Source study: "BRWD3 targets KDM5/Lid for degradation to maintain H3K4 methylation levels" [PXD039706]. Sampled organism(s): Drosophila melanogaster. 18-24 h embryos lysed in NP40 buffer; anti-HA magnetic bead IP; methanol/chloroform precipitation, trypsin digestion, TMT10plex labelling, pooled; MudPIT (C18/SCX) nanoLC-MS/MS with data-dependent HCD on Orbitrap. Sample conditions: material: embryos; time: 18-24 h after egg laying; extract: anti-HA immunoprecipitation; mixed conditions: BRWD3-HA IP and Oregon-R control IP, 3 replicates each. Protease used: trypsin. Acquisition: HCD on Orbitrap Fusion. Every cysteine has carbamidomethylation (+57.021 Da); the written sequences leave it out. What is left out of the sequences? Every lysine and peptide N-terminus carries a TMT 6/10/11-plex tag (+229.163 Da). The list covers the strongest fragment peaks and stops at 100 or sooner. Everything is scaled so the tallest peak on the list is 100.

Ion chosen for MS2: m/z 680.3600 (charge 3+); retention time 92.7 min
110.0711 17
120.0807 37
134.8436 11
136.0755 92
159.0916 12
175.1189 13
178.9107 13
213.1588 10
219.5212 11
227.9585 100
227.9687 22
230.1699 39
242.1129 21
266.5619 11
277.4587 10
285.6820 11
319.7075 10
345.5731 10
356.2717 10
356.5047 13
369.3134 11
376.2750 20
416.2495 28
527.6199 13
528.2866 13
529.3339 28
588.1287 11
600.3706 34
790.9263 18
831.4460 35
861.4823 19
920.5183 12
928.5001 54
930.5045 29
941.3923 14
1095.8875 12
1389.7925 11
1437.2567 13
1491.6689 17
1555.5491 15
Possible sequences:
1. WIAFGGSYPGSLAAWAR (prob. 90%)
Mods: only the fixed ones; Monoisotopic mass: 2038.0628 Da; Backbone bonds with an ion: 7 of 16; Observed mass: 2038.058 Da; Order not shown by the fragments: F4-G6, S7-Y8, G10-A16
Peak assignments:
mz,ion
136.0755,Imm-Y
928.5001,y9
230.1699,intact tag
120.0807,Imm-F
831.4460,y8
600.3706,b3
930.5045,b7-H2O
416.2495,b1
529.3339,b2
242.1129,internal-PGS
861.4823,b6
175.1189,y1
159.0916,Imm-W